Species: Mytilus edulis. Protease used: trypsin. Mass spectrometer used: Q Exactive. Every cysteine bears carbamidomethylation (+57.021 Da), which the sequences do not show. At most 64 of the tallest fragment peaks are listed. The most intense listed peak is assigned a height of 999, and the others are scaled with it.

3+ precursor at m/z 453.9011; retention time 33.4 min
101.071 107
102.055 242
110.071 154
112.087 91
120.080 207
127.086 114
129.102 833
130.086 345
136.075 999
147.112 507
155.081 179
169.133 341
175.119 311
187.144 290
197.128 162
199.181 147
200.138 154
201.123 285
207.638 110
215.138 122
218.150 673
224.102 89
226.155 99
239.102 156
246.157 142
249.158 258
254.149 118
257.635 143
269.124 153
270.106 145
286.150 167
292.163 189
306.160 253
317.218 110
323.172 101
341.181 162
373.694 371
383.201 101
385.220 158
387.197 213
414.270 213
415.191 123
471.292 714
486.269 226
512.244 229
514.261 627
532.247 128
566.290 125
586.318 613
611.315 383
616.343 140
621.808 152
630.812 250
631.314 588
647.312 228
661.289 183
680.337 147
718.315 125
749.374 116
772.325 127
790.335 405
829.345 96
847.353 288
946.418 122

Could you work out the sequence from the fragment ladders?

The precursor, m/z 453.9011 with charge state 3+, has neutral mass 1358.681 Da.

y ladder, starting at 19.018 for water plus a proton, read from the C-terminus:
y1 147.112: +128.094 = K
y2 218.150: +71.038 = A
y3 317.218: +99.068 = V
y4 414.270: +97.052 = P
y5 471.292: +57.022 = G
y6 586.318: +115.026 = D
y7 749.374: +163.056 = Y
Whole peptide (MH+) minus the last y ion: 610.31 = unidentified residues

b fragments, read from the N-terminus, starting with one proton (1.007):
b? 385.220: +384.213 = unidentified residues
b? 514.261: +129.041 = E
b? 611.315: +97.054 = P
b? 946.418: +335.103 = unidentified residues

What the steps support is {384.213}EPYDGPVAK; they leave the rest open.

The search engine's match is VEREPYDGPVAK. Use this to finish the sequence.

VER weighs 384.212, for the gap of 384.213.
Its calculated mass is 1358.683 Da, and the precursor gives 1358.681.

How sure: 0.99
Peak identities: imm. Y = 136.075, y1-H2O = 129.102, y5 = 471.292, y2 = 218.150, b4 = 514.261, y6 = 586.318, y1 = 147.112, b5 = 611.315, y1-NH3 = 130.086, int(PV-CO) = 169.133, a2 = 201.123, b5²⁺ = 306.160, y11²⁺ = 630.812, imm. E = 102.055, int(EREP) = 512.244, a4 = 486.269, y4 = 414.270, int(GP) = 155.081, int(ER) = 286.150, int(PV) = 197.128, b3 = 385.220, y2-H2O = 200.138, y11-H2O²⁺ = 621.808, int(DGP) = 270.106, b4²⁺ = 257.635, y10²⁺ = 566.290, int(ERE) = 415.191, b8 = 946.418, int(GPV) = 254.149, y7 = 749.374, int(GP-CO) = 127.086, y4²⁺ = 207.638, y3 = 317.218, int(REP) = 383.201, imm. R-NH3 = 112.087